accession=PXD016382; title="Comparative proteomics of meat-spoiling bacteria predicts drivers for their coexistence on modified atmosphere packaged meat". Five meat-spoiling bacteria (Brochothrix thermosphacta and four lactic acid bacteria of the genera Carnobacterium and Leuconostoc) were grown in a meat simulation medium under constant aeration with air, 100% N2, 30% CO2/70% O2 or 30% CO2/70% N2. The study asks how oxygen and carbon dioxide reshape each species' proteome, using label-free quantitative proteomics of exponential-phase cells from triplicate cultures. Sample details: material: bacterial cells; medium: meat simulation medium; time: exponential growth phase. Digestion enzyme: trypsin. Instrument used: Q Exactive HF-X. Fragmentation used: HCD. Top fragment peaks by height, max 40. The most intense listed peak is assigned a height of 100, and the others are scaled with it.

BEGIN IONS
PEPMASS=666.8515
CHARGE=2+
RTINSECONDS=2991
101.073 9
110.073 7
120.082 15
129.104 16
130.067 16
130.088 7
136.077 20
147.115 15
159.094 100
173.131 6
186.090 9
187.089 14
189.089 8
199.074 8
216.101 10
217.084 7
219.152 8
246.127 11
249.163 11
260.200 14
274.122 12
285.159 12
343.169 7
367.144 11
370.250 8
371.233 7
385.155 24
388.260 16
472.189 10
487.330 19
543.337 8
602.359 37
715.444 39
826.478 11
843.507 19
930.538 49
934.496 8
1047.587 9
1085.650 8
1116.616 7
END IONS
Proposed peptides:
#1 ESWSQIDVQLK (99%)
Chemical formula: C59H93N15O20; Monoisotopic mass: 1331.6721 Da; Matched intensity: 74%; Bonds covered: 9 of 10; Measured neutral mass: 1331.688 Da
Fragment ions: imm. Q (101.07), y1-H2O (129.10), y1-NH3 (130.09), y1 (147.12), imm. W (159.09), a2 (189.09), b2-H2O (199.07), int SQ (216.10), b2 (217.08), int SW-CO (246.13), y2 (260.20), int SW (274.12), int DVQ (343.17), y3-H2O (370.25), y3-NH3 (371.23), b3-H2O (385.16), y3 (388.26), b4-H2O (472.19), y4 (487.33), y5 (602.36), y6 (715.44), y7-NH3 (826.48), y7 (843.51), y8 (930.54), y9 (1116.62)